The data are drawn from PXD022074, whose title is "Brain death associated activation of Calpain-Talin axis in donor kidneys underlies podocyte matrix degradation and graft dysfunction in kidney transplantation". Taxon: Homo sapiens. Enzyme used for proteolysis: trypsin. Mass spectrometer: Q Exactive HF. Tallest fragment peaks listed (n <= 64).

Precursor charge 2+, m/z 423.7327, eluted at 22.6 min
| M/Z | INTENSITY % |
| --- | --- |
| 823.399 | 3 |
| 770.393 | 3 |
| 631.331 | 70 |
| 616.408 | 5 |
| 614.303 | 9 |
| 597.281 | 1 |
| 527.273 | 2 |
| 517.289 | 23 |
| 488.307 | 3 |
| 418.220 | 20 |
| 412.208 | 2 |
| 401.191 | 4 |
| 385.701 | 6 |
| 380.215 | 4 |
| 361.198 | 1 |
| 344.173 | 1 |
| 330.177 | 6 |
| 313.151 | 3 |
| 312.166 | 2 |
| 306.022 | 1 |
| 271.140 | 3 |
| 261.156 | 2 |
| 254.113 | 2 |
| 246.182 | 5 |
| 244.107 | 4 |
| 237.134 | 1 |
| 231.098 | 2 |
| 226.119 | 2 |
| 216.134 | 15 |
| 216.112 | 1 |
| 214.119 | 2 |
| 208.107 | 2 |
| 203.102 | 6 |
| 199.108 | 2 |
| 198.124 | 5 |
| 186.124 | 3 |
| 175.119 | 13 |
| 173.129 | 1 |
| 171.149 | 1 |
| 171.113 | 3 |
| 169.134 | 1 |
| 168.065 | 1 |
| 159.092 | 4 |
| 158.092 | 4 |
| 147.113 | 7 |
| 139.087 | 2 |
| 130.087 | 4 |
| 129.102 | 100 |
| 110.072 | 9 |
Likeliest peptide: SKNVGWR (prob. 0.99)
Modified residues: none
Elemental formula: C37H59N13O10
Calculated monoisotopic mass: 845.4508 Da
Intensity explained: 53%
Cleavages seen: 6 of 6
Source protein: DNA repair nuclease/redox regulator APEX1 (APEX1, P27695)
Protein's organism: Homo sapiens
Neutral mass: 845.451 Da
Peak annotations:
y1-NH3 158.092
immonium W 159.092
y1 175.119
internal NV-CO 186.124
b2-H2O 198.124
b2-NH3 199.108
internal NV 214.119
internal GW-CO 216.112
b2 216.134
internal GW 244.107
internal NVG 271.140
b3-H2O 312.166
b3-NH3 313.151
b3 330.177
y2-NH3 344.173
y2 361.198
y6++ 380.215
y3-NH3 401.191
y3 418.220
y4 517.289
y5-NH3 614.303
y5 631.331